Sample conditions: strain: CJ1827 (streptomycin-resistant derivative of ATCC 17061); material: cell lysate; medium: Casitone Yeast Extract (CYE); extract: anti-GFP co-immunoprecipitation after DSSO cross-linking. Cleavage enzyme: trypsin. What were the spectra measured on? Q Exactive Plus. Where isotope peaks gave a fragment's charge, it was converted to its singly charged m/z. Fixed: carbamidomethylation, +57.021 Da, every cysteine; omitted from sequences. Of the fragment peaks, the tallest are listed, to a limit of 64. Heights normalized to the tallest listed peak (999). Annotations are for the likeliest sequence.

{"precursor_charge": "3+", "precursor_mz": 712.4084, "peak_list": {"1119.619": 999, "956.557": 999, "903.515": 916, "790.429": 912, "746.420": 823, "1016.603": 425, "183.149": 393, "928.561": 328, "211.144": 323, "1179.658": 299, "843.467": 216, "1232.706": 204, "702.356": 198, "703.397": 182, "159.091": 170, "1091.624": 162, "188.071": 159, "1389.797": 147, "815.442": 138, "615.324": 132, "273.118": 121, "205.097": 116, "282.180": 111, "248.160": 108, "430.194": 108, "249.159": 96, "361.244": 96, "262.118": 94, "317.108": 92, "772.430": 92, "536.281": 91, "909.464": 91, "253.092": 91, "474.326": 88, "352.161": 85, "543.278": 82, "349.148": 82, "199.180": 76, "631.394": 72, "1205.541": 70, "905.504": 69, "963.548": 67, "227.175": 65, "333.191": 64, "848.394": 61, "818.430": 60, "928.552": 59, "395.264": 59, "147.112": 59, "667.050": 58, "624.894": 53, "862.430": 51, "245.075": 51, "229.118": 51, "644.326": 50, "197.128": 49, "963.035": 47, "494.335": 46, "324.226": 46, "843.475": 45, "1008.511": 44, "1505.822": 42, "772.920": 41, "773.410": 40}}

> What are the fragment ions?
mz,ion
147.112,y1+
183.149,a2+
199.180,internal-II-CO
211.144,b2+
227.175,internal-II
229.118,internal-DL
248.160,y2+
253.092,internal-HD
282.180,b3+
317.108,internal-SND
352.161,internal-VHD
361.244,y3+
395.264,b4+
430.194,internal-ISND
474.326,y4+
494.335,b5+
631.394,b6+
703.397,y6+
746.420,b7+
772.430,y7-H2O+
773.410,y7-NH3+
790.429,y7+
843.475,b8+
903.515,y8+
928.561,a9+
956.557,b9+
963.035,y17++
1016.603,y9+
1091.624,a10+
1119.619,b10+
1179.658,y10+
1232.706,b11+
1389.797,y12+

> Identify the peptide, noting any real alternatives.
PLAIVHDPLYIISNDLLTK, 99%